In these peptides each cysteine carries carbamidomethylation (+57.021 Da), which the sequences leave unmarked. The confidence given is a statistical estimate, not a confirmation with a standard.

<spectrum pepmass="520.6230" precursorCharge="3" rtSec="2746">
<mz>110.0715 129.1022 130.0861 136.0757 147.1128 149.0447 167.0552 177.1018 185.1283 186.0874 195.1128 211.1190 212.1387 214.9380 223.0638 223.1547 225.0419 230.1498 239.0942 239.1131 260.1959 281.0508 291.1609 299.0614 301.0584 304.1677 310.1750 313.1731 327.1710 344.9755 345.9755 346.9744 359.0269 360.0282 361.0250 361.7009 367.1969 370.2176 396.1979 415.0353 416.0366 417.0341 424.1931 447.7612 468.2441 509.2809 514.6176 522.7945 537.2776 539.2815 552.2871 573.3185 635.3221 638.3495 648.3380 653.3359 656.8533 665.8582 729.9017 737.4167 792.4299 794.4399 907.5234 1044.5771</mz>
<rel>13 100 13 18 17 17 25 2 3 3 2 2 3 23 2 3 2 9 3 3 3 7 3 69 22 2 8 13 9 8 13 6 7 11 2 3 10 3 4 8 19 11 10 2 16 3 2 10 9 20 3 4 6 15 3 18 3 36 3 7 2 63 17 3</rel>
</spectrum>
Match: TKGQTHIGVVATGYK - 99%
Modifications: none; Chemical formula: C69H114N20O21; Precursor error: +0.3 ppm; Matched intensity: 58%; Backbone bonds with an ion: 13 of 14; Neutral mass: 1558.847 Da; Residues the ladder does not order: G3-Q4
Fragment ions: 110.0715 is immonium H; 129.1022 is y1-H2O; 130.0861 is y1-NH3; 136.0757 is immonium Y; 147.1128 is y1; 186.0874 is int GQ; 211.1190 is int TH-CO; 212.1387 is b2-H2O; 230.1498 is b2; 239.1131 is int TH; 310.1750 is y2; 327.1710 is b6++; 367.1969 is y3; 424.1931 is int GQTH; 468.2441 is y4; 514.6176 is p-H2O+++; 522.7945 is y10++; 539.2815 is y5; 573.3185 is y11++; 635.3221 is b6-H2O; 638.3495 is y6; 653.3359 is b6; 656.8533 is y13-H2O++; 665.8582 is y13++; 729.9017 is y14++; 737.4167 is y7; 794.4399 is y8; 907.5234 is y9; 1044.5771 is y10

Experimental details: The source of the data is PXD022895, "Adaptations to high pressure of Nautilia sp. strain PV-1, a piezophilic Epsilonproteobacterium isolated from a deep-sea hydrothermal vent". The biological source of the sample is Nautilia sp. PV-1. Recorded for this sample: strain: PV-1; material: cells; genome: NZ_CP026530. The peptides result from digestion with trypsin. Source instrument: Q Exactive HF.